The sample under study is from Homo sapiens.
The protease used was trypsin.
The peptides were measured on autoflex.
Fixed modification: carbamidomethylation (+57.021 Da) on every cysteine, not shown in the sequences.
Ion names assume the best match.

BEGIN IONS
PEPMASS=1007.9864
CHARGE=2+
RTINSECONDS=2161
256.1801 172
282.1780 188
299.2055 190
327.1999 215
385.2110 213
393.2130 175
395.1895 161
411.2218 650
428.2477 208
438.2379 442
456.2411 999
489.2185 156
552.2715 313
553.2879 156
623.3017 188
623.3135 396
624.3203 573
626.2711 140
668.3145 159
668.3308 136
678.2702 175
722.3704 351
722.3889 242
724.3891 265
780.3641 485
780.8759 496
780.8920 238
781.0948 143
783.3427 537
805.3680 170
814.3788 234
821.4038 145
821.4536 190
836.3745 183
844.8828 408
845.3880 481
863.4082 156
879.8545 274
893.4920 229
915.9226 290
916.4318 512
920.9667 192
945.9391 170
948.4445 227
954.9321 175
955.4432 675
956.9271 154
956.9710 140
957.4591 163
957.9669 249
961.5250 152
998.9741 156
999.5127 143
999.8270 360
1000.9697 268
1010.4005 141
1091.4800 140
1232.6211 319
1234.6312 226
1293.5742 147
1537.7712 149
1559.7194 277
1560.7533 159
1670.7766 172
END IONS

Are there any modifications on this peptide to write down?
Modifications to report: none.

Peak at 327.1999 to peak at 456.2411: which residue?
A difference of 129.0412 is observed; it matches glutamate (E), residue mass 129.0426.

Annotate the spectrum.
438.2379 y3, 552.2715 y4, 623.3135 y5, 722.3889 y6, 821.4536 y7, 1232.6211 y11, 1559.7194 y14, 780.3641 y14++, 844.8828 y15++, 915.9226 y17++, 327.1999 b4, 456.2411 b5, 553.2879 b6, 668.3308 b7, 783.3427 b8, 1293.5742 b13, 1670.7766 y15-H2O, 836.3745 y15-NH3++, 299.2055 a4, 428.2477 a5, 998.9741 parent-H2O++, 845.3880 y15++ isotope, 916.4318 y17++ isotope

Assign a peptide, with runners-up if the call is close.
LAAAEPDDPQDAVVANQYK
Estimated probability: 99%

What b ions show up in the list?
b4, b5, b6, b7, b8 and b13.

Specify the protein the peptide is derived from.
Ubiquitin-conjugating enzyme E2 K (UBE2K, P61086), residues 117 to 135.